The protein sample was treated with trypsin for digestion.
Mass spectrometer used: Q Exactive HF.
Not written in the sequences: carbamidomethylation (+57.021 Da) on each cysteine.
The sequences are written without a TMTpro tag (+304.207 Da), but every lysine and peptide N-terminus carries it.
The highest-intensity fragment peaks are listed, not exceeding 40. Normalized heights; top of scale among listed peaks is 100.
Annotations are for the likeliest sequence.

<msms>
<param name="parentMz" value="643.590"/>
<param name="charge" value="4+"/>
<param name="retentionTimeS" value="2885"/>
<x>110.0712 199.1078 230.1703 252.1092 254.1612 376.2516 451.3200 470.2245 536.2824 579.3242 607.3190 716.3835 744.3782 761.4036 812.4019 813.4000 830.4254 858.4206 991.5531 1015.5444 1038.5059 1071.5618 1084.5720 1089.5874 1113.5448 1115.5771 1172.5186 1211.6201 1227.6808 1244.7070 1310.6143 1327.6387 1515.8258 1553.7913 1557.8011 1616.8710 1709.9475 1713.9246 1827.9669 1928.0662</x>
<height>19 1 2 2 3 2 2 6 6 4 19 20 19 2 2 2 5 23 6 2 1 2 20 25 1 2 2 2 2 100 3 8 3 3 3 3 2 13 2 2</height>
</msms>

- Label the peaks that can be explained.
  {"451.3200": "y1 +K", "991.5531": "y5", "1244.7070": "y7 +PR", "1515.8258": "y10 +GVD", "1616.8710": "y11 +T", "1713.9246": "y12 +P", "1827.9669": "y13 +N", "376.2516": "b1 +A", "536.2824": "b2 +C", "607.3190": "b3 +A", "744.3782": "b4 +H", "858.4206": "b5 +N", "1113.5448": "b8 +PTG", "1327.6387": "b10 +VD", "1227.6808": "y7-NH3", "1038.5059": "b7-H2O", "1310.6143": "b10-NH3", "830.4254": "b13-H2O^2", "579.3242": "a3", "716.3835": "a4", "199.1078": "int PT", "252.1092": "int HN", "254.1612": "int PR", "470.2245": "int PTGVD", "110.0712": "immonium H"}

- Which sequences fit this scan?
  1. ACAHNPTGVDPRPEQWK - 99%

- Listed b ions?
  b1, b2, b3, b4, b5, b8 and b10.

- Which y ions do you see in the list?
  y1, y5, y7, y10, y11, y12 and y13.

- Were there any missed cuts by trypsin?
  There are none.